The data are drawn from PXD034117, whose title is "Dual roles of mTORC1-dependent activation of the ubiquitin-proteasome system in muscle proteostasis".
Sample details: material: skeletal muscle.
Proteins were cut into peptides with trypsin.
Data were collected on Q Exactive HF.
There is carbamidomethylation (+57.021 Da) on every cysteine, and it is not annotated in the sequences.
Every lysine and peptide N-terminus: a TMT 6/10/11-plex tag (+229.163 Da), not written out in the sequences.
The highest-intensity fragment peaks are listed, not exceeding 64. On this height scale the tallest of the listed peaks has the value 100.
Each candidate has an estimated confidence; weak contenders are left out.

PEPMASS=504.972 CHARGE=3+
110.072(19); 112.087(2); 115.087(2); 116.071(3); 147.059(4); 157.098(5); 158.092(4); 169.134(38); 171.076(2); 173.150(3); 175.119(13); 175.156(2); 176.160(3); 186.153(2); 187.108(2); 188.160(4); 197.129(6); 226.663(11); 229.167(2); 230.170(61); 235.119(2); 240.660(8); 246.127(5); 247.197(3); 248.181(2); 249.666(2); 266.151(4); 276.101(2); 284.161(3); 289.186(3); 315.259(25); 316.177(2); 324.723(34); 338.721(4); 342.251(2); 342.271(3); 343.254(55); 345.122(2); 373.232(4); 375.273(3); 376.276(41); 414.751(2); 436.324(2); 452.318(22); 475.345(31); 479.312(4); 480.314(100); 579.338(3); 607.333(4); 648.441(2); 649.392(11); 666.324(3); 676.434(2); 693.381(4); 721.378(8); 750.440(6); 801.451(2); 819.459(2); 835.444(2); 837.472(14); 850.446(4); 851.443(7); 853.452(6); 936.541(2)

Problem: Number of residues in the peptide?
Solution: Residues: 9.

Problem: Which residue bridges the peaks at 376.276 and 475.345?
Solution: A gap of 99.069 fits valine (V), residue mass 99.068.

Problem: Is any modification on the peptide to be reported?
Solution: Yes, report oxidation on M7.

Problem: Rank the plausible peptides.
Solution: IHPNTVM(ox)VK
Chance of being right: 0.95

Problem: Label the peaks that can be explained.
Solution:
110.072: Imm-H
230.170: tag ion
235.119: internal HP
240.660: b2++
289.186: b3++
315.259: a1
343.254: b1
376.276: y1
452.318: a2
475.345: y2
480.314: b2
936.541: y6